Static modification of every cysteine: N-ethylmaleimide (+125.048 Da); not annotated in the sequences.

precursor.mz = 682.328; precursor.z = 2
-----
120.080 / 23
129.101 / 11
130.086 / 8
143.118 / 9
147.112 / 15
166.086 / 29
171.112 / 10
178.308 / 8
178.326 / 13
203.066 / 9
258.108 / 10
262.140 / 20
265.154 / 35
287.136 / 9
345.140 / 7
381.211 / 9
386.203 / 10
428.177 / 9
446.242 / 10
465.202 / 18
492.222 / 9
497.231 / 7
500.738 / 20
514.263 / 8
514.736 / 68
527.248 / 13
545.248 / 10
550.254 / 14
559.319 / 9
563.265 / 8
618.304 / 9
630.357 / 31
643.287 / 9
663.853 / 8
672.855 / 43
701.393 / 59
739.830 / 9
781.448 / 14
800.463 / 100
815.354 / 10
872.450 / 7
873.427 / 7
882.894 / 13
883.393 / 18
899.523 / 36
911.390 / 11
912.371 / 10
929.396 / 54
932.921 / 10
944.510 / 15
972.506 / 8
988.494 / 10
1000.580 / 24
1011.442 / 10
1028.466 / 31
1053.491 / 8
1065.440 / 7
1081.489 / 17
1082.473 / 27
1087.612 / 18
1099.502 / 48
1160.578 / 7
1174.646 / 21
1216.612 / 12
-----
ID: TANVQEGDNVAVF (0.99)
PTMs: none | Chemical formula: C58H90N16O22 | Calculated mass: 1362.6416 Da | Precursor neutral mass: 1362.641 Da | Cleavage: one end was not made by the enzyme | Order not fixed by the main ion series: T1-N3, E6-D8
Fragment annotation: 120.080 imm(F) | 166.086 y1+ | 265.154 y2+ | 287.136 b3+ | 386.203 b4+ | 497.231 b5-NH3+ | 514.263 b5+ | 815.354 b8+ | 911.390 b9-H2O+ | 912.371 b9-NH3+ | 929.396 b9+ | 1011.442 b10-NH3+ | 1028.466 b10+ | 1081.489 b11-H2O+ | 1082.473 b11-NH3+ | 1099.502 b11+

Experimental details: Species listed for the study: Yarrowia lipolytica and Rhodotorula toruloides. The sample: strain: IFO0880; material: cells; method: label-free data-dependent acquisition, Orbitrap Fusion Lumos. Enzyme used for proteolysis: trypsin. The fragments were produced by HCD.